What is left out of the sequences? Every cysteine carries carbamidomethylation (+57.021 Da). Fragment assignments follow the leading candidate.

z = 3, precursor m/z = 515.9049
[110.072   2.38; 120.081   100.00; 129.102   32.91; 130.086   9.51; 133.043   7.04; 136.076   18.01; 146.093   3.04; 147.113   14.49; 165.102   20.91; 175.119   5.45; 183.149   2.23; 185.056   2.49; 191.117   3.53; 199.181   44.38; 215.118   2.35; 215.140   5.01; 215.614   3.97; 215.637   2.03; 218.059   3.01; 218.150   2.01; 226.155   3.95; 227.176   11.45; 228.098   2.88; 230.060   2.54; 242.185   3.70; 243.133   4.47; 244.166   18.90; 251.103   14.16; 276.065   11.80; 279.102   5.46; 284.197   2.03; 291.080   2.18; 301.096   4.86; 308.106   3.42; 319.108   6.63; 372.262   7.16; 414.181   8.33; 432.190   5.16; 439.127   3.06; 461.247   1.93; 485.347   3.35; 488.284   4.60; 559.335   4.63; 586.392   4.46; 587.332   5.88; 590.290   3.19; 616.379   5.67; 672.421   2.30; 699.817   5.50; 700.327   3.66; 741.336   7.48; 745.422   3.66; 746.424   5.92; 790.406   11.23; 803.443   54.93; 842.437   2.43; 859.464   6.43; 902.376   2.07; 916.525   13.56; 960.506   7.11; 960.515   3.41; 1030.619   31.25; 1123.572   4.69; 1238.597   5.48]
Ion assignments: 147.113 (y1 +K) | 488.284 (y4 +NNL) | 616.379 (y5 +K) | 745.422 (y6 +E) | 859.464 (y7 +N) | 960.515 (y8 +T) | 1123.572 (y9 +Y) | 1238.597 (y10 +D) | 699.817 (y11^2 +C) | 308.106 (b2 +FC) | 129.102 (y1-H2O) | 130.086 (y1-NH3) | 242.185 (y2-H2O) | 842.437 (y7-NH3) | 439.127 (internal CDY) | 120.081 (F immonium) | 133.043 (C(cam) immonium) | 136.076 (Y immonium)
Leading candidate: FCDYTNEKNNLK [secure, 99%]
Mods: only the fixed ones | Intensity explained: 38% | Backbone bonds with an ion: 9 of 11 | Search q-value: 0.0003 | Organism: Brachypodium distachyon

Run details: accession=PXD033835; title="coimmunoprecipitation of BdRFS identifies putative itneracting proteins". Sample source (organism): Brachypodium distachyon. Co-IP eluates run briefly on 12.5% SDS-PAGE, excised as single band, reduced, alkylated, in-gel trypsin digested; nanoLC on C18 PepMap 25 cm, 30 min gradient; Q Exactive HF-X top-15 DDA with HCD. Experimental condition: material: leaf; health: healthy; extract: co-immunoprecipitation eluate, in-gel trypsin digest. Digested with trypsin. Where isotope peaks gave a fragment's charge, it was converted to its singly charged m/z.